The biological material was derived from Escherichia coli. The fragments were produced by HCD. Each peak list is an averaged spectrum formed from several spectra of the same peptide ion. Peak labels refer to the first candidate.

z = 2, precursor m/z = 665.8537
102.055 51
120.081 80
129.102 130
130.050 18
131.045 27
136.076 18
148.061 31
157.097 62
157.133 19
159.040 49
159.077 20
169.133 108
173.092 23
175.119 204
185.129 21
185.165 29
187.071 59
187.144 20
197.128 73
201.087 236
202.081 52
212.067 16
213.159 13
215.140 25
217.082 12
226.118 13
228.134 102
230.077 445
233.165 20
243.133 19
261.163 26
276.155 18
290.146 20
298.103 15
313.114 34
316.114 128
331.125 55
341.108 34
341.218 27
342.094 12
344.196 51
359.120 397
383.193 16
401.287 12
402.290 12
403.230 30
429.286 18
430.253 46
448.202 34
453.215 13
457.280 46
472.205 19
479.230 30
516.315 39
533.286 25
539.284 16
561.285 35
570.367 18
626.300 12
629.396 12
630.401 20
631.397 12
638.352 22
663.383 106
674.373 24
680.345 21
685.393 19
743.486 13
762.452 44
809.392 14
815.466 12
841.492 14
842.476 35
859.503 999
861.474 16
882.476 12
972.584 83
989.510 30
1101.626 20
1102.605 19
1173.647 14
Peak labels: 175.119 is y_1, 290.146 is y_2, 403.230 is y_3, 516.315 is y_4, 663.383 is y_5, 762.452 is y_6, 859.503 is y_7, 430.253 is y_7 2+, 972.584 is y_8, 1101.626 is y_9, 159.040 is b_1, 230.077 is b_2, 359.120 is b_3, 472.205 is b_4, 841.492 is y_7-H2O, 842.476 is y_7-NH3, 212.067 is b_2-H2O, 341.108 is b_3-H2O, 131.045 is a_1, 202.081 is a_2, 331.125 is a_3, 169.133 is internal PV-CO, 173.092 is internal AE-CO, 197.128 is internal PV, 201.087 is internal AE, 215.140 is internal EI-CO, 233.165 is internal FL-CO, 243.133 is internal EI, 261.163 is internal FL, 344.196 is internal PVF, 457.280 is internal IPVF, 570.367 is internal PVFLL, 685.393 is internal PVFLLD, 102.055 is immonium E, 120.081 is immonium F
Proposed peptide: [+43.0058]-DAEIPVFLLDR
Assignment confidence: high
Mods: carbamylation on the N-terminus; Monoisotopic mass: 1329.6929 Da; Residues whose order the peaks leave open: none